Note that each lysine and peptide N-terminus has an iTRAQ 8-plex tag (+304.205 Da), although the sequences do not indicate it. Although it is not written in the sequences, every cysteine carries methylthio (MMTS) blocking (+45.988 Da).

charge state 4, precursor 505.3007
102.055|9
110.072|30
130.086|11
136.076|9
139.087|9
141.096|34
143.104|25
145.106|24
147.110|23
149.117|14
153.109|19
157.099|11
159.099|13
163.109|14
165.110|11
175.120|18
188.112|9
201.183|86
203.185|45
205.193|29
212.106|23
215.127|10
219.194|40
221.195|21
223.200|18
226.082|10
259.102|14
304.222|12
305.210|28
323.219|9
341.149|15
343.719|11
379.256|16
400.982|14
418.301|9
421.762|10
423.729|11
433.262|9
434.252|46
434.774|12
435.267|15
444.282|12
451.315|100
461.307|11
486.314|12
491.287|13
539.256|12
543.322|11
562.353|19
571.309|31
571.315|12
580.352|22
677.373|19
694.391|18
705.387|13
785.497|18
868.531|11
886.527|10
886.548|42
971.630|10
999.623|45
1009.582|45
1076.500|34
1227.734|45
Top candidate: RPQVTLLDPNEK
ID confidence: 99%
Chemical formula: C75[13C]14H152N24[15N]2O26
Theoretical neutral mass: 2017.1781 Da
Backbone bonds with an ion: 9 of 11
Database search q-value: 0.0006
Protein match: NADH-cytochrome b5 reductase 1 (CYB5R1, Q9UHQ9)
Residues: 35-46
Taxon: Homo sapiens
Stretches of unproven order: P2-Q3, L7-D8
Fragment assignments: 451.315 is y1, 1227.734 is b8, 999.623 is b6, 886.548 is b5, 305.210 is cleaved tag, 580.352 is y2, 562.353 is y2-H2O, 677.373 is y3-NH3, 785.497 is b4, 694.391 is y3, 435.267 is b5-NH3++, 434.774 is b5-H2O++, 868.531 is b5-H2O, 461.307 is b1, 343.719 is b3++, 971.630 is a6, 102.055 is immonium E

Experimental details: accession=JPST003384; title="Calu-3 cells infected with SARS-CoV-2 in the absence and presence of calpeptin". The sample was prepared from Homo sapiens. Recorded for this sample: strain: Calu-3; material: cells. The digestion used trypsin. Run on TripleTOF 5600.